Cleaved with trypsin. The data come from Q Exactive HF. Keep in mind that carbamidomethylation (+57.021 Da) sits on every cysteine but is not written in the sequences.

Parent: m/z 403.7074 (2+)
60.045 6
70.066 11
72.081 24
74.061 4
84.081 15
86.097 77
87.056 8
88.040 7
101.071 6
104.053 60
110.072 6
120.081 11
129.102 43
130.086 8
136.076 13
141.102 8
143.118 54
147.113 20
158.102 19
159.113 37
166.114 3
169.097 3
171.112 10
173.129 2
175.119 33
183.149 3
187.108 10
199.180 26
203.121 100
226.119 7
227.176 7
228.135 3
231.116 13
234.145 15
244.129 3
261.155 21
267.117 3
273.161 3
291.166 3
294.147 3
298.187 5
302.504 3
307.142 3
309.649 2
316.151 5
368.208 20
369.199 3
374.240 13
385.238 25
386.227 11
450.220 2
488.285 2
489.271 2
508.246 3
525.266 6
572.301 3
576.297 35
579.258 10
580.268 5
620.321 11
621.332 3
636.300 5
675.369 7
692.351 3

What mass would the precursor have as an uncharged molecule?
By the relation M = (m/z − 1.00728) × 2, M is 805.400 Da.

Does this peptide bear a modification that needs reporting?
Negative.

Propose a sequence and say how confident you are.
MVSDINK
Probability correct: 0.99

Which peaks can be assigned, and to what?
y1 147.113
y2 261.155
y3 374.240
y4 489.271
y5 576.297
y6 675.369
b2 231.116
y1-H2O 129.102
y1-NH3 130.086
y2-NH3 244.129
a2 203.121
internal VS-CO 159.113
internal VS-H2O 169.097
internal VS 187.108
internal IN 228.135
internal SDI 316.151
S immonium 60.045
V immonium 72.081
K-NH3 immonium 84.081
L/I immonium 86.097
N immonium 87.056
D immonium 88.040
M immonium 104.053

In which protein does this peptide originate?
Alpha-actinin, sarcomeric (A0A7M7QDL0), residues 389 to 395 (other genes whose proteins hold it: 2).

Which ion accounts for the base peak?
The annotation at m/z 203.121 is a2, which stands for the first 2 residues (MV), charge 1+, minus CO.

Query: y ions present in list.
y1, y2, y3, y4, y5 and y6.

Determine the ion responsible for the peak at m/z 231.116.
The peak at m/z 231.116 is the ion b2, which here means the first 2 residues (MV), charge 1+.